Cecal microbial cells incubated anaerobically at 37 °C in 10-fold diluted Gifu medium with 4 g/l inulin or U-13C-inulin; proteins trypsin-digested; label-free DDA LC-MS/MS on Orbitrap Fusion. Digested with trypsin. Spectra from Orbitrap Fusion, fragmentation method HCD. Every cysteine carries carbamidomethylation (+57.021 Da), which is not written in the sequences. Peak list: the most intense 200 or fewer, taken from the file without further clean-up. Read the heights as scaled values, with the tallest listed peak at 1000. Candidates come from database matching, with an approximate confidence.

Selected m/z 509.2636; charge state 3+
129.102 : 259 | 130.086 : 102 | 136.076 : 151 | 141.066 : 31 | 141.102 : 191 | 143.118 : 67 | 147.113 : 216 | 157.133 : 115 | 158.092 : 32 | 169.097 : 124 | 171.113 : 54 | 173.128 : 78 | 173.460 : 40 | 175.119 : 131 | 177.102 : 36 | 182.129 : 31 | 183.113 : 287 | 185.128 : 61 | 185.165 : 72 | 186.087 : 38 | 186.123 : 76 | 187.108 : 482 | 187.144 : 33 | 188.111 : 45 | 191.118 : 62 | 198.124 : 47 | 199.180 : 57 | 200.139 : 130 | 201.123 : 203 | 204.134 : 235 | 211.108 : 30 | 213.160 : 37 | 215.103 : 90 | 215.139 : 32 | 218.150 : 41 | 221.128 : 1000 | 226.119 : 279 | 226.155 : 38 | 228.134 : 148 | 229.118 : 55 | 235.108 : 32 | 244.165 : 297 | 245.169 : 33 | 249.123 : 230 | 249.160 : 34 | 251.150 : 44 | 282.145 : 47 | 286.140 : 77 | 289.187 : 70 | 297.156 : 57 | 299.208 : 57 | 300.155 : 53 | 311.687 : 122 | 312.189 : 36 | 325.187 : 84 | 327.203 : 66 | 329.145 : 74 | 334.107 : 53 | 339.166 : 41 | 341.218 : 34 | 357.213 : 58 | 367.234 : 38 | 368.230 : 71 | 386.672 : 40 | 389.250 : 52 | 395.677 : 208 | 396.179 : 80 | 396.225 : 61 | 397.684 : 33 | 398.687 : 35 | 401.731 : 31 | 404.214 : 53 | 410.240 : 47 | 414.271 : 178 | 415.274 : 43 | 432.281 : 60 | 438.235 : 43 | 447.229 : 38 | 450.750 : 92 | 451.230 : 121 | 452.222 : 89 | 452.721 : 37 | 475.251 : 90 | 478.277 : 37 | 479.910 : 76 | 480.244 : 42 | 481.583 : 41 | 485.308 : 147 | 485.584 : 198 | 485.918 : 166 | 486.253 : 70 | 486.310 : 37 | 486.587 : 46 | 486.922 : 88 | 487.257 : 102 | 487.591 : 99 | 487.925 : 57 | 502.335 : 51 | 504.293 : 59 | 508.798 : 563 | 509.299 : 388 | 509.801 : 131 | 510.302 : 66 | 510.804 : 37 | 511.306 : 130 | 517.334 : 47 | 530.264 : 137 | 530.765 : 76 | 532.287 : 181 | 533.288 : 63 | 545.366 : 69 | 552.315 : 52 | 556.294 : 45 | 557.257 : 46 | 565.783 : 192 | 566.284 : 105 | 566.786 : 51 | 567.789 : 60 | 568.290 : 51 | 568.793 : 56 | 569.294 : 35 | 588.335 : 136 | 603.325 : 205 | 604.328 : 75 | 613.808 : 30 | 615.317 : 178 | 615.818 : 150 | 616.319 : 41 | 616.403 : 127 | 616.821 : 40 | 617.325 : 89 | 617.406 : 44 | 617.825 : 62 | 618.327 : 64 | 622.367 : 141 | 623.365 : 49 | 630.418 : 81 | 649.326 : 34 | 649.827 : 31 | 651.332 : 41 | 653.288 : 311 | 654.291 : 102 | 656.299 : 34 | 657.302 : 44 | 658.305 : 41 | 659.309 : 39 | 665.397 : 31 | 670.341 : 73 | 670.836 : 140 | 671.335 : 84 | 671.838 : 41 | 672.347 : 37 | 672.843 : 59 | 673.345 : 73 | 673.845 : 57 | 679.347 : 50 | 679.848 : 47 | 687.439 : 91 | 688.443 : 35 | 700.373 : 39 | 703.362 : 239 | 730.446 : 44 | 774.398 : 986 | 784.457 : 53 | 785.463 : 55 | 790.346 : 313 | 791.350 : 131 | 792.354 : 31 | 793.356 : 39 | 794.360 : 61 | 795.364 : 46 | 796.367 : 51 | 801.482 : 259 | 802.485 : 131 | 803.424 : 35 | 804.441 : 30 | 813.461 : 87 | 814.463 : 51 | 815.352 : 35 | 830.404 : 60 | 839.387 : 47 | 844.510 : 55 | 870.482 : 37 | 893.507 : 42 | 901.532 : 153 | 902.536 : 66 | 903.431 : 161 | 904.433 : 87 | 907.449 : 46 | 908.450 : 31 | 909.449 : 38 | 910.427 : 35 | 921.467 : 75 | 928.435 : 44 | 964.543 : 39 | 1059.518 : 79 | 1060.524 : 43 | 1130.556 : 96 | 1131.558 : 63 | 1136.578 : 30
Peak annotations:
mz,ion
790.346,y6
653.288,y5
226.119,y3^2
395.677,y6^2
485.584,y13^3
565.783,y10^2
141.102,a2
615.317,y11^2
485.918,y13^3 13C
903.431,y7
615.818,y11^2 13C
228.134,internal VAG
670.836,y12-17^2
530.264,y9^2
175.119,y1
791.350,y6 13C
169.097,b2
451.230,y3
566.284,y10^2 13C
654.291,y5 13C
1130.556,y10
452.222,y7^2
904.433,y7 13C
325.187,internal PQV
671.335,y12-17^2 13C
396.179,y6^2 13C
1059.518,y9
530.765,y9^2 13C
670.341,y12-18^2
368.230,a4
486.253,y13^3 13C2
327.203,internal VAGV
1131.558,y10 13C
396.225,b4
297.156,b3
552.315,internal PQVAGV
566.786,y10^2 13C2
679.347,y12^2
679.848,y12^2 13C
486.587,y13^3 13C3
1060.524,y9 13C
616.319,y11^2 13C2
671.838,y12-17^2 13C2
616.821,y11^2 13C3
386.672,y6-18^2
452.721,y7^2 13C
341.218,internal AGVI
158.092,y1-17
792.354,y6 13C2
Top candidate: APQVAGVIHSDFER
Est. probability: 0.99
Modified residues: none; Precursor mass error: +0.3 ppm; Matched intensity: 27%